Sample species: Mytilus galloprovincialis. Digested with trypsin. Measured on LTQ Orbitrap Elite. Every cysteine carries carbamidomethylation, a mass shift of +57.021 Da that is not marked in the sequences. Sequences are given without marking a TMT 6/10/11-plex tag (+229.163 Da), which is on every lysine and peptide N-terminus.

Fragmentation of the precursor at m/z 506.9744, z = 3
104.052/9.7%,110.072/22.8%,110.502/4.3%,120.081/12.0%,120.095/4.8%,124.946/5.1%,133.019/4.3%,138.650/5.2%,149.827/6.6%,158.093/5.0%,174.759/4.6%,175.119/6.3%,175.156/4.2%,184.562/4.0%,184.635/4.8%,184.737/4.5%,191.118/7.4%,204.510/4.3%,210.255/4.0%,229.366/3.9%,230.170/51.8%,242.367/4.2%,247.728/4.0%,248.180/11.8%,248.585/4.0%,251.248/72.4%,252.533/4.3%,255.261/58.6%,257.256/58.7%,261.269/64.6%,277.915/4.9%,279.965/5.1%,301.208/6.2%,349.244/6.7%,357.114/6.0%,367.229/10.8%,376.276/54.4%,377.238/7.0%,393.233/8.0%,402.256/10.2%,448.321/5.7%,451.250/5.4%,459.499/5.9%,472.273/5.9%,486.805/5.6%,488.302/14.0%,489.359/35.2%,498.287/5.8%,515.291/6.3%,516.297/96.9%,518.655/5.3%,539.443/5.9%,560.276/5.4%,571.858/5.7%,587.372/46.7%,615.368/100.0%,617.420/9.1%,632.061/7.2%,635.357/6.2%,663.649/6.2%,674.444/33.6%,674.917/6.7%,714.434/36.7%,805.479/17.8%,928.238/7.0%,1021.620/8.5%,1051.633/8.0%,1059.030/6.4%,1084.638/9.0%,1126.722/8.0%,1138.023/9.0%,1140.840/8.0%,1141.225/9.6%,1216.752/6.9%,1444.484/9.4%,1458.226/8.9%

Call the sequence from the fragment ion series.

For the precursor at m/z 506.9744 in charge state 3+, the neutral mass is 1517.901 Da.

y series (read from the C-terminus; start 19.018, water plus a proton):
y1 376.276: +357.258 = K(+229.16)
y2 489.359: +113.083 = L/I
y3 617.420: +128.061 = Q
y4 674.444: +57.024 = G
y5 805.479: +131.035 = M
Remaining mass between the last y ion and MH+: 713.43 = an unresolved gap

b ladder from the N-terminus, baseline proton = 1.007:
b1 301.208: +300.201 = A with the terminal +229.16
b2 402.256: +101.048 = T
b3 516.297: +114.041 = N
b4 615.368: +99.071 = V
b5 714.434: +99.066 = V

Match: ATNVVMGQLK, calculated mass 1517.901 Da. The ladders do not distinguish L from I.

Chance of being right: 0.99
Annotated peaks: 104.052: immonium M; 230.170: cleaved tag; 301.208: b1; 376.276: y1; 402.256: b2; 488.302: a3; 489.359: y2; 498.287: b3-H2O; 516.297: b3; 587.372: a4; 615.368: b4; 617.420: y3; 674.444: y4; 714.434: b5; 805.479: y5